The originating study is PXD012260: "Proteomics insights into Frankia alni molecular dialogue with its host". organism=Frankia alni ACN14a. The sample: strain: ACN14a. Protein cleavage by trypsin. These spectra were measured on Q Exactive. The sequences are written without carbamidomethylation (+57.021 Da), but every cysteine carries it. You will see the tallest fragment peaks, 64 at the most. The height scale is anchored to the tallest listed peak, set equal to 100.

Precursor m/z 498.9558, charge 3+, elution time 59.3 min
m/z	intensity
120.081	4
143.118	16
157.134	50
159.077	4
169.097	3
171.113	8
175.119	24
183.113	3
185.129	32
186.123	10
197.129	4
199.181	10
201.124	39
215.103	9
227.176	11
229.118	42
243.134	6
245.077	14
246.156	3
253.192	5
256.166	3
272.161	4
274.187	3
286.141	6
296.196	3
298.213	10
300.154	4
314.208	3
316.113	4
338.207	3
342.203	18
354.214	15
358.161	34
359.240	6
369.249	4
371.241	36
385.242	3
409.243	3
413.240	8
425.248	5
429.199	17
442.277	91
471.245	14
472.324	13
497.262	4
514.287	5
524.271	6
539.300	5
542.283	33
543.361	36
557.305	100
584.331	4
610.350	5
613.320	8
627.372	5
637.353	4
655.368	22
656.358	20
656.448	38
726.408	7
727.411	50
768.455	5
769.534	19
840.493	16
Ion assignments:
mz,ion
175.119,y1 +R
274.187,y2 +V
371.241,y3 +P
186.123,y3++
442.277,y4 +A
557.305,y5 +D
727.411,y7 +AV
840.493,y8 +L
185.129,b2 +AL
298.213,b3 +I
413.240,b4 +D
542.283,b5 +E
655.368,b6 +L
768.455,b7 +L
354.214,y3-NH3
425.248,y4-NH3
539.300,y5-H2O
524.271,b5-H2O
637.353,b6-H2O
157.134,a2
385.242,a4
514.287,a5
627.372,a6
143.118,int(AV-CO)
169.097,int(AP)
171.113,int(AV)
197.129,int(PV)
199.181,int(LI-CO)
215.103,int(VD)
227.176,int(LI)
243.134,int(EL)
245.077,int(DE)
286.141,int(AVD)
358.161,int(IDE)
471.245,int(LIDE)
Match: ALIDELLAVDAPVR
Chance of being right: 99%
PTMs: none
Monoisotopic mass: 1493.8453 Da
Matched intensity: 67%
Bonds covered: 11 of 13
Protein match: Hydroxylase (FRAAL4824, Q0RGC3)
Organism: Frankia alni
Probable co-eluting peptide: DLILAIIAR (2+, m/z 499.32): b2 229.118, y2 246.156, b3 342.203, y3 359.240, y4 472.324, y5 543.361, y6 656.448, y7 769.534